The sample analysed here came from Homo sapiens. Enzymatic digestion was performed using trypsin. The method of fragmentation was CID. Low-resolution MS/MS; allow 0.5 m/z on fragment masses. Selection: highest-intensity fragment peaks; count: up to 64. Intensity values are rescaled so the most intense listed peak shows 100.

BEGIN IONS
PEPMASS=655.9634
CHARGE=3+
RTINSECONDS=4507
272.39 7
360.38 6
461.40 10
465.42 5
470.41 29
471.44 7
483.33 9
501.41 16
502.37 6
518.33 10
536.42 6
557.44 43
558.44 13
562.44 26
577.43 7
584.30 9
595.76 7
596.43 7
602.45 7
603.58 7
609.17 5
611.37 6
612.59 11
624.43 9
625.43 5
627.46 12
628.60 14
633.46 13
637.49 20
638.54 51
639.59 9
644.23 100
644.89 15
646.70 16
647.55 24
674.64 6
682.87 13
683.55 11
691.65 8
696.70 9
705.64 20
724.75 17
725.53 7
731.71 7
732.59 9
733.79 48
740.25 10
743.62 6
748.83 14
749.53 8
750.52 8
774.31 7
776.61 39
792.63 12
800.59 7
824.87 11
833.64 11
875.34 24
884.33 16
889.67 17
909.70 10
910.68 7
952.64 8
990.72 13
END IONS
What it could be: {"AQTTVTC[Propionamide]M[Oxidation]ENGWSPTPR": "very likely"}
Molecular formula: C81H128N24O29S2
Monoisotopic mass: 1964.8720 Da
Mass error: -1.9 ppm
Organism: Homo sapiens
Residues whose order the peaks leave open: A1-Q2, T4-V5, M8-N10, P14-T15, P16-R17
What each peak is:
272.39 y2
470.41 y4
471.44 y4 13C
483.33 b5-H2O
501.41 b5
502.37 b5 13C
557.44 y5
558.44 y5 13C
602.45 b6
612.59 b11++
682.87 y11++
705.64 b12++
733.79 y12++
743.62 y6
748.83 b13++
776.61 b7
800.59 y7
833.64 y14++
884.33 y15++